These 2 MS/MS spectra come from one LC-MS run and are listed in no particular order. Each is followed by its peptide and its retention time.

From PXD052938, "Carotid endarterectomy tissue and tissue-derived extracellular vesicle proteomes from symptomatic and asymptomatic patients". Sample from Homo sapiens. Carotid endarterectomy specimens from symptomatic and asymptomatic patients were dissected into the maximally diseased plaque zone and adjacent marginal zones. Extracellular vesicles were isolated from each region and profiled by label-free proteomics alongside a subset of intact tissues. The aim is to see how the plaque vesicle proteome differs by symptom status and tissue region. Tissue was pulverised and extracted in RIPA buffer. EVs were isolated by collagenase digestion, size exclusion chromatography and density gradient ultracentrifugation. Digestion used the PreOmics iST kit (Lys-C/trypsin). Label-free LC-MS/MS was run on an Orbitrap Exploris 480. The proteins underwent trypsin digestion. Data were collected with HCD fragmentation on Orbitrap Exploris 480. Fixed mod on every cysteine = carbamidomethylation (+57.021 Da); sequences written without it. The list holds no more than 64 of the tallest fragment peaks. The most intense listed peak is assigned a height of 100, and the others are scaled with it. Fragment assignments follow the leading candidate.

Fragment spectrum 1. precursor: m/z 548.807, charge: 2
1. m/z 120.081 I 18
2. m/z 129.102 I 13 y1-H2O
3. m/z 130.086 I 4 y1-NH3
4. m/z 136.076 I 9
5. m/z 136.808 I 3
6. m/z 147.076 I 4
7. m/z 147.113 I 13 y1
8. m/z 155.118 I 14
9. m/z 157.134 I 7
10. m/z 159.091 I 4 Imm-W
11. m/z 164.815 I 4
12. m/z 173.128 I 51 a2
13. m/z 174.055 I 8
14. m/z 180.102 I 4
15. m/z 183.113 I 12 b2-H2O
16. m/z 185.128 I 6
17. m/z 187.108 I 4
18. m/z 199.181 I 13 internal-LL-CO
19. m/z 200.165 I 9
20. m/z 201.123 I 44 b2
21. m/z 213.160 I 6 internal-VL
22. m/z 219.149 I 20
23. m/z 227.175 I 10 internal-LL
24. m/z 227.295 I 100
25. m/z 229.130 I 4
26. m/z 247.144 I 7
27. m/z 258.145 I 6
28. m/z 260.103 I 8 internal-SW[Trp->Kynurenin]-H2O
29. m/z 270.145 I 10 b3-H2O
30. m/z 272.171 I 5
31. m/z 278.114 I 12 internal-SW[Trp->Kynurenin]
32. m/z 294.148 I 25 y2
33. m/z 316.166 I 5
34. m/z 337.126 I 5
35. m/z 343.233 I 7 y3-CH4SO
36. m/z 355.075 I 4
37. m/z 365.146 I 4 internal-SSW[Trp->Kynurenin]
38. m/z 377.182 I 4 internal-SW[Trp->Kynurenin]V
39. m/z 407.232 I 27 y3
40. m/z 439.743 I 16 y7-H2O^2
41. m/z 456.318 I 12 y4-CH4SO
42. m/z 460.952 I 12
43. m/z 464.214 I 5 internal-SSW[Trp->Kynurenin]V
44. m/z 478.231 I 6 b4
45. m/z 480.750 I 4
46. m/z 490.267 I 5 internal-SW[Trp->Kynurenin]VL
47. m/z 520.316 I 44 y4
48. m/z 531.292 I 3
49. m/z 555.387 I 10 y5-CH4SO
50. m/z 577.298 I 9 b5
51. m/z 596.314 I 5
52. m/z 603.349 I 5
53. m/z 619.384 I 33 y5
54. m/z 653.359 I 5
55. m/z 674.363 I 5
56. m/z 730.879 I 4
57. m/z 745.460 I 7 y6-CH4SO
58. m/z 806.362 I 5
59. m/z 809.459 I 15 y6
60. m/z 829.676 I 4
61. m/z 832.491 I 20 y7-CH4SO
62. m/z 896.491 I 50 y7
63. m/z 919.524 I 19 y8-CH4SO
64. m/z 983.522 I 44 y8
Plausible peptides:
1) LSSW[Trp->Kynurenin]VLLM[Oxidation]K (confidence 90%)
Elution time: 51.7 minutes

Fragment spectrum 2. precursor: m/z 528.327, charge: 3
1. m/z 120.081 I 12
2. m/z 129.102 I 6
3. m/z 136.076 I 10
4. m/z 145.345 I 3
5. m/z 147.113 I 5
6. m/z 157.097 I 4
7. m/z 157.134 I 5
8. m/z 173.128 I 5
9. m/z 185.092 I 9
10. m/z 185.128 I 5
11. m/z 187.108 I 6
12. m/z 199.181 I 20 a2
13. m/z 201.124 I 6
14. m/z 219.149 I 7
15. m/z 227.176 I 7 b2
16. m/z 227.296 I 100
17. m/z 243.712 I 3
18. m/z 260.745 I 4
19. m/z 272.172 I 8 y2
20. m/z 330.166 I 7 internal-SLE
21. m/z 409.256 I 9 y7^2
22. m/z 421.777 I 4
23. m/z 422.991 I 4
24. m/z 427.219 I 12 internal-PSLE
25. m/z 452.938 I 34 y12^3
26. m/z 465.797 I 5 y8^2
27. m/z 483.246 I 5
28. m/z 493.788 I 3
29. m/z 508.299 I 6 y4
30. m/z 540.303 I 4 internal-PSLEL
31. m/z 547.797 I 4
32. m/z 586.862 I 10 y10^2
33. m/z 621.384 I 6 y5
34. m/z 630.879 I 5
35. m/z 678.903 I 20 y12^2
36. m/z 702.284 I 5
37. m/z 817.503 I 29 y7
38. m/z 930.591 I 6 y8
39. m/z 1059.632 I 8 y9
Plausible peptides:
1) ILPSLELPVLHVPR (confidence 99%)
Elution time: 68.7 minutes